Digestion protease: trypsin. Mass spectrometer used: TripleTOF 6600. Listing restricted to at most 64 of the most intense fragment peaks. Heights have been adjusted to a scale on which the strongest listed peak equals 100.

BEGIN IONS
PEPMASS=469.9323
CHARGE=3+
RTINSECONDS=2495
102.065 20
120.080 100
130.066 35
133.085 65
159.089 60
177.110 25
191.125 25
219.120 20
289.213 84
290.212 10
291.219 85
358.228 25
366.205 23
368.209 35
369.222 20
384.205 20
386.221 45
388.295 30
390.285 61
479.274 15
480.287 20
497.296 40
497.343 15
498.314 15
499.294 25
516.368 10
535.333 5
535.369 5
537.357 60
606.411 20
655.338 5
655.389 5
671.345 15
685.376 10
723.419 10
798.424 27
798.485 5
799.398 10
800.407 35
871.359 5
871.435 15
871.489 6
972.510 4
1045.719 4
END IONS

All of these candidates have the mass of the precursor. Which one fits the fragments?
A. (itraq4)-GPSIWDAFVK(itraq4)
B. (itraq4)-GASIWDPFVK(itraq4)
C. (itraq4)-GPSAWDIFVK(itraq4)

Answer: A
How many b and y ions does each candidate match? 9 for A, 4 for B and 5 for C.

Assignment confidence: very strong
Assigned peaks: 291.22 = y1, 390.29 = y2, 537.36 = y3, 723.42 = y5, 386.22 = b3, 499.29 = b4, 685.38 = b5, 800.41 = b6, 871.44 = b7, 368.21 = b3-H2O, 120.08 = Imm-F, 159.09 = Imm-W